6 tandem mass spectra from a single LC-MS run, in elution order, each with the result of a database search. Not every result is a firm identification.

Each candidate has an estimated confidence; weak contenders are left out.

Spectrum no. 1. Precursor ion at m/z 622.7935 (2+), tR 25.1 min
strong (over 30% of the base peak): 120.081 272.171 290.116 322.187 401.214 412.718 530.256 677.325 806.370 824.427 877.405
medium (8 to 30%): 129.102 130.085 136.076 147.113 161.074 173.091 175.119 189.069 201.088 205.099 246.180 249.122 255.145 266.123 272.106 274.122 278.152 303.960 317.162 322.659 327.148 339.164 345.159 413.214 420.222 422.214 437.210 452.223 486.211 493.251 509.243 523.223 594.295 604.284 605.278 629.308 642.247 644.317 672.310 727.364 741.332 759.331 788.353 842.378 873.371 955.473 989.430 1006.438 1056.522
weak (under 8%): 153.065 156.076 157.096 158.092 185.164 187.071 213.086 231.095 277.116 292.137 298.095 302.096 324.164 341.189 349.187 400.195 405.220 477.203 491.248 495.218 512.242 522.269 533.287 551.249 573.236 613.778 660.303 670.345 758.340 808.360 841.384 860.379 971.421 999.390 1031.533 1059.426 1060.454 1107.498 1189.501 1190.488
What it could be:
1) HC(cam)NMVLEN(deam)VK, speculative, 35%
2) HC(cam)N(deam)MVLENVK, speculative, 5%
3) none of these, tentative, 60%
Identified fragments (best match): y1-H2O = 129.102, y1-NH3 = 130.085, y1 = 147.113, y2 = 246.180, b2 = 298.095, precursor-H2O++ = 613.778, b5 = 642.247, b8 = 999.390, y9 = 1107.498

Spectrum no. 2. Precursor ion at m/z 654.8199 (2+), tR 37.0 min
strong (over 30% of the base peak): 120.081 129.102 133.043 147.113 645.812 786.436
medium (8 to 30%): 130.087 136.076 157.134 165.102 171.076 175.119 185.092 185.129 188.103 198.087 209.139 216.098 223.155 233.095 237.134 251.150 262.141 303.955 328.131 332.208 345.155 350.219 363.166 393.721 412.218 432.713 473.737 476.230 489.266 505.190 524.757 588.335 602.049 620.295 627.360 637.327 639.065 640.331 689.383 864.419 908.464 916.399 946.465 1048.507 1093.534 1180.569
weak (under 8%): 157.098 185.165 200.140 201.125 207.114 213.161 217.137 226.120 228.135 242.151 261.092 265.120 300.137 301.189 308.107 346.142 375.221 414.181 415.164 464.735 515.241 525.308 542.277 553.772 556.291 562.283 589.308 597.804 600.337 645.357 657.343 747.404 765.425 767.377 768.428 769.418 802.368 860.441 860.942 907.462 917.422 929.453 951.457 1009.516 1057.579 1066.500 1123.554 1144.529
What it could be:
1) QSFC(cam)PTVNLDK, firm, 99%
Identified fragments: imm F = 120.081, y1-H2O = 129.102, y1-NH3 = 130.087, imm C(cam) = 133.043, y1 = 147.113, a2 = 188.103, b2-H2O = 198.087, int. NL-CO = 200.140, int. TV = 201.125, b2 = 216.098, int. NL = 228.135, y2 = 262.141, int. FC(cam) = 308.107, b3-H2O = 345.155, b3-NH3 = 346.142, b3 = 363.166, y3 = 375.221, y7++ = 393.721, int. PTVN = 412.218, y8-H2O++ = 464.735, y8++ = 473.737, y4 = 489.266, b4-H2O = 505.190, y5 = 588.335, int. PTVNLD = 640.331, precursor-H2O++ = 645.812, y6 = 689.383, y7-H2O = 768.428, y7 = 786.436, b8-H2O = 916.399, y8 = 946.465, y9 = 1093.534, y10 = 1180.569

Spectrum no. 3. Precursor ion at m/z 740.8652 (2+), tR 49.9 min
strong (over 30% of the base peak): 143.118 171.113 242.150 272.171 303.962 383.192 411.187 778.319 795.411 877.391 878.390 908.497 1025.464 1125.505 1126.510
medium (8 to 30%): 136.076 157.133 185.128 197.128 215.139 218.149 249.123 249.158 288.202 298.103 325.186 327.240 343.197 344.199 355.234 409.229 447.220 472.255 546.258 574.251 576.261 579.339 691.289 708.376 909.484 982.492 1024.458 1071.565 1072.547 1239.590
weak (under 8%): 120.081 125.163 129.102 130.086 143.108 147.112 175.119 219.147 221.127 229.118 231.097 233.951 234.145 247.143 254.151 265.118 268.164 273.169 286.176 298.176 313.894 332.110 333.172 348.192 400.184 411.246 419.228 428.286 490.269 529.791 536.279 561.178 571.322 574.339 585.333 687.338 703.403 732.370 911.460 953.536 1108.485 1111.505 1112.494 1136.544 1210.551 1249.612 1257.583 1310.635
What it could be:
1) GLAITFVSDENDAK selected as M+1, tentative, 50%
2) none of these, tentative, 50%
Identified fragments: imm F = 120.081, y1-H2O = 129.102, y1-NH3 = 130.086, a2 = 143.118, y1 = 147.112, b2 = 171.113, y2 = 218.149, b3 = 242.150, int. AIT-H2O = 268.164, int. AIT = 286.176, a4 = 327.240, int. SDE = 332.110, y3 = 333.172, int. TFV = 348.192, b4 = 355.234, y4 = 447.220, y5 = 576.261, b6-H2O = 585.333, y6 = 691.289, y7 = 778.319, y8 = 877.391, y8 isotope = 878.390, y9 = 1024.458, y9 isotope = 1025.464, y10-NH3 = 1108.485, y10 = 1125.505, y10 isotope = 1126.510

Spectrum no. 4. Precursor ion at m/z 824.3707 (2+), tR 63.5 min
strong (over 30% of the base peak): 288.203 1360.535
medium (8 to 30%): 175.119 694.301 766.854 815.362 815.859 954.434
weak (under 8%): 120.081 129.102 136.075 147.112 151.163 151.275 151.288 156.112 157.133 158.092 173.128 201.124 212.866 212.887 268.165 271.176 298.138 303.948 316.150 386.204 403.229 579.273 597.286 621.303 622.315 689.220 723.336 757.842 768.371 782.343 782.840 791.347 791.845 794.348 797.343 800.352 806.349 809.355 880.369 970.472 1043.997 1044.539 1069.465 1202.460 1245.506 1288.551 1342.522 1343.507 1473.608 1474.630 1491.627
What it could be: unidentified

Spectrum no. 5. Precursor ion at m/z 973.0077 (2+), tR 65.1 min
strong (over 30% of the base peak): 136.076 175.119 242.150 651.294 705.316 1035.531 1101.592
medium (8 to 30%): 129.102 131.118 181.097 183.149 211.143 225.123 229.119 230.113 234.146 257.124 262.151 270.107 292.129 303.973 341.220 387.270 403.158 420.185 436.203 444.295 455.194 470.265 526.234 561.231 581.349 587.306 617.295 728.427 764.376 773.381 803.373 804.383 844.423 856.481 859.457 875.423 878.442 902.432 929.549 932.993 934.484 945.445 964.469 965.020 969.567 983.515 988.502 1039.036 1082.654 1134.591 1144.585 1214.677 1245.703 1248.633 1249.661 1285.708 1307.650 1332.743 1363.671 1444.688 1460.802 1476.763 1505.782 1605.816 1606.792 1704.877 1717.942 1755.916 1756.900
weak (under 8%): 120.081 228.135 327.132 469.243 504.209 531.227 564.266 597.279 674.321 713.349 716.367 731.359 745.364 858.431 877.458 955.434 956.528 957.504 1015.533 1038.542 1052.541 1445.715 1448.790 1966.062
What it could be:
1) VAGPN(deam)GYAILLAVPGSSDSR, good, 90%
Identified fragments: imm Y = 136.076, y1 = 175.119, b3 = 228.135, y2 = 262.151, int. GPN(deam) = 270.107, int. GYA = 292.129, int. GPN(deam)G = 327.132, int. PN(deam)GYA = 504.209, int. PN(deam)GYAI = 617.295, y7 = 705.316, y14-NH3++ = 716.367, y8 = 804.383, b9 = 844.423, y9 = 875.423, b10 = 957.504, y10 = 988.502, y11 = 1101.592, y12 = 1214.677, y13 = 1285.708, y14 = 1448.790, y15 = 1505.782, y18-H2O = 1756.900

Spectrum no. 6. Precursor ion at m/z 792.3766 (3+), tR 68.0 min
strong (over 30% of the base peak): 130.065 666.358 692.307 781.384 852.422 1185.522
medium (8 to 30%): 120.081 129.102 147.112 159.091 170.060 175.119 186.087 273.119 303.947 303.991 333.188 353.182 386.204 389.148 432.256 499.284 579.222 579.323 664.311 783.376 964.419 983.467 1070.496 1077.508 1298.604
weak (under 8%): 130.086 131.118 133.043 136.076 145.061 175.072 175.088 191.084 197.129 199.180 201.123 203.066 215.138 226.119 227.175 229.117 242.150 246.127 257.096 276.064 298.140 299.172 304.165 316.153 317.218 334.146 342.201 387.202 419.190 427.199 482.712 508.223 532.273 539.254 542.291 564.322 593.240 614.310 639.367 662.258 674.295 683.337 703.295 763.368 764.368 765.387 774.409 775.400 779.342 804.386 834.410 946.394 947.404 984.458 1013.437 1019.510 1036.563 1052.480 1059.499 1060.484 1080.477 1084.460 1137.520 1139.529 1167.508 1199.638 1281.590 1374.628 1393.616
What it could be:
1) LC(cam)DFGVSGQLIDSMAN(deam)SFVGTR, firm, 99%
Identified fragments: imm F = 120.081, imm C(cam) = 133.043, int. SG = 145.061, int. DS-CO = 175.072, y1 = 175.119, int. GQ = 186.087, int. LI-CO = 199.180, int. ID-CO = 201.123, int. DS = 203.066, int. LI = 227.175, int. ID = 229.117, int. QL = 242.150, a2 = 246.127, int. SGQ = 273.119, int. C(cam)D = 276.064, int. IDS-H2O = 298.140, int. GQL = 299.172, int. FGV = 304.165, int. IDS = 316.153, y3 = 333.188, int. LID = 342.201, int. SGQL = 386.204, b3 = 389.148, int. DFGV = 419.190, y4 = 432.256, y5 = 579.323, b5 = 593.240, a6 = 664.311, y6 = 666.358, b6-H2O = 674.295, b6 = 692.307, y7-H2O = 763.368, b7 = 779.342, y7 = 781.384, y8-H2O = 834.410, y8 = 852.422, b9 = 964.419, y9 = 983.467, y10-H2O = 1052.480, b10-H2O = 1059.499, b10-NH3 = 1060.484, y10 = 1070.496, b10 = 1077.508, y11-H2O = 1167.508, y11 = 1185.522, y12-NH3 = 1281.590, y12 = 1298.604, b13-H2O = 1374.628

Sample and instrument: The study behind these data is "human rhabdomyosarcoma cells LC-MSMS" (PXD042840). The sample was obtained from Homo sapiens. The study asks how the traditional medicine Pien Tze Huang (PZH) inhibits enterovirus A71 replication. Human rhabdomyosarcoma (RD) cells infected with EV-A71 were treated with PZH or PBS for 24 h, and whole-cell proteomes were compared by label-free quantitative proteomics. Experimental condition: run type: blank. Proteins were subjected to digestion with trypsin. Acquisition: HCD on Q Exactive HF.